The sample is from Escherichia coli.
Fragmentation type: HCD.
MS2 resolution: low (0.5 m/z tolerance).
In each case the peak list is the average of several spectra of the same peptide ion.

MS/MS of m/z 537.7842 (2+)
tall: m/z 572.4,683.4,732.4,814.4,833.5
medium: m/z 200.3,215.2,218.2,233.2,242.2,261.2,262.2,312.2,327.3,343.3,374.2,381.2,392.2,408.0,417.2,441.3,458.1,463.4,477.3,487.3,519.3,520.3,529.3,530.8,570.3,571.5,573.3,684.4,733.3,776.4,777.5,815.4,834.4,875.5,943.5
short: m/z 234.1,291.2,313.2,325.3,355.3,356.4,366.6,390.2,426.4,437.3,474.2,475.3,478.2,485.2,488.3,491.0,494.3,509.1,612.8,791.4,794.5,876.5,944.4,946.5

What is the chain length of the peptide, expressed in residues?
A total of 11 residues.

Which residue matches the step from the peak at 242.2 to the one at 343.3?
The gap is 101.1, which matches threonine (T), residue mass 101.0.

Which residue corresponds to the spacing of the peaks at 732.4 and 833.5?
Delta = 101.1; match: threonine (T) (residue mass 101.0).

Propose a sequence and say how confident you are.
1. GAITC[Carbamidomethyl]PTGVAK (confidence 99%)

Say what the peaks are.
200.3 -> y2-H2O, 218.2 -> y2, 242.2 -> b3, 325.3 -> b4-H2O, 343.3 -> b4, 356.4 -> y4-H2O, 374.2 -> y4, 417.2 -> y8^2, 485.2 -> b5-H2O, 572.4 -> y6, 573.3 -> y6 M+1, 683.4 -> b7-H2O, 684.4 -> b7-H2O M+1, 732.4 -> y7, 733.3 -> y7 M+1, 833.5 -> y8, 834.4 -> y8 M+1, 946.5 -> y9